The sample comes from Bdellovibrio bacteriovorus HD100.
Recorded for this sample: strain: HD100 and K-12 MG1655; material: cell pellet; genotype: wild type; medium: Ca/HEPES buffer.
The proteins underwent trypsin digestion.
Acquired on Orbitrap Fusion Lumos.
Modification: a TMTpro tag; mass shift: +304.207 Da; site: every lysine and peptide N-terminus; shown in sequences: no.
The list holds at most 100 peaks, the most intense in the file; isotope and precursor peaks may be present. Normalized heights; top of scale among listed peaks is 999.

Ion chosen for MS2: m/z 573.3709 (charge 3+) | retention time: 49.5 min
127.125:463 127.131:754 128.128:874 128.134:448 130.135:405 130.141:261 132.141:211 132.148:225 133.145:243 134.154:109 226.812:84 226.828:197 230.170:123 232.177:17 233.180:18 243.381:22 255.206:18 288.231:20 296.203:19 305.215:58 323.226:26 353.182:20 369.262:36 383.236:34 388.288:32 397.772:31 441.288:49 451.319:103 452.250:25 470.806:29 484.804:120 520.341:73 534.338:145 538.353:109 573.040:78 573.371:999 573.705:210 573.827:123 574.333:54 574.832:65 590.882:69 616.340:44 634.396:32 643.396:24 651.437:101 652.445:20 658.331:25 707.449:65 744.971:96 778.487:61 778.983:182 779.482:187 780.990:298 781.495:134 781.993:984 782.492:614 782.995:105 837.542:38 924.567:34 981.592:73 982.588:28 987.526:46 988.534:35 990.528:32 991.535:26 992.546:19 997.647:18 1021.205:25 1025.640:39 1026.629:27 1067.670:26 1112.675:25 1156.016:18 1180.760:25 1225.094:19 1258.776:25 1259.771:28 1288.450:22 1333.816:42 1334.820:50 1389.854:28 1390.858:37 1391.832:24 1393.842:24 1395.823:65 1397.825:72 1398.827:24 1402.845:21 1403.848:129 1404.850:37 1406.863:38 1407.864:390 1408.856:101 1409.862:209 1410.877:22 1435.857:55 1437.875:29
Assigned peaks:
451.319  y1 +K
538.353  y2 +S
651.437  y3 +L
837.542  y5 +SV
924.567  y6 +S
981.592  y7 +G
369.262  b1(2+) +K
397.772  b2(2+) +G
441.288  b3(2+) +S
484.804  b4(2+) +S
1067.670  b5 +V
534.338  b5(2+)
1180.760  b6 +L
590.882  b6(2+)
634.396  b7(2+) +S
520.341  y2-H2O
573.371  parent(3+)
305.215  intact tag
127.125  reporter
127.131  reporter
128.128  reporter
128.134  reporter
130.135  reporter
130.141  reporter
132.141  reporter
132.148  reporter
133.145  reporter
134.154  reporter
573.705  parent(3+) iso1
652.445  y3 iso1
982.588  y7 iso1
Leading candidate: KGSSVLSK - very strong, 99%
Molecular formula: C58[13C]21H139N13[15N]6O21
Theoretical neutral mass: 1717.0920 Da
Precursor error: -0.6 ppm
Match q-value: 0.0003
From protein: Polysaccharide chain length determinant N-terminal domain-containing protein (Bd3280, Q6MI89)
Stretches of unproven order: none